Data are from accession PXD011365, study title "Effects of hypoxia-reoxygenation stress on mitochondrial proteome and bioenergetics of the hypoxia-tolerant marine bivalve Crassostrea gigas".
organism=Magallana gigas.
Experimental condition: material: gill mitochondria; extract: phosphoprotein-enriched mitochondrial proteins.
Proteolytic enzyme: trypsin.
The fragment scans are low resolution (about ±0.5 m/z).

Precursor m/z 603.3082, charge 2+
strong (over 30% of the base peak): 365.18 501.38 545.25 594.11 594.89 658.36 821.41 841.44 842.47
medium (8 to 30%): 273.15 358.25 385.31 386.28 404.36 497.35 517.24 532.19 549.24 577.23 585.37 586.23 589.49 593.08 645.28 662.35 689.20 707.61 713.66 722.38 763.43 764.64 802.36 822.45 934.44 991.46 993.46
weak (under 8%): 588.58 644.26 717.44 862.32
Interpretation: GFC(cam)PNIIQTR
Certainty: 0.90
Explained intensity: 42%
Backbone bonds with an ion: 4 of 9
Taxon: Magallana gigas
Neutral mass: 1204.602 Da
Order not fixed by the main ion series: G1-F2, P4-I6, Q8-R10
Annotation:
404.36 y3+
517.24 y4+
841.44 y7+
501.38 y8++
365.18 b3+
689.20 b6+
802.36 b7+
594.11 prec-H2O++
842.47 y7+ M+1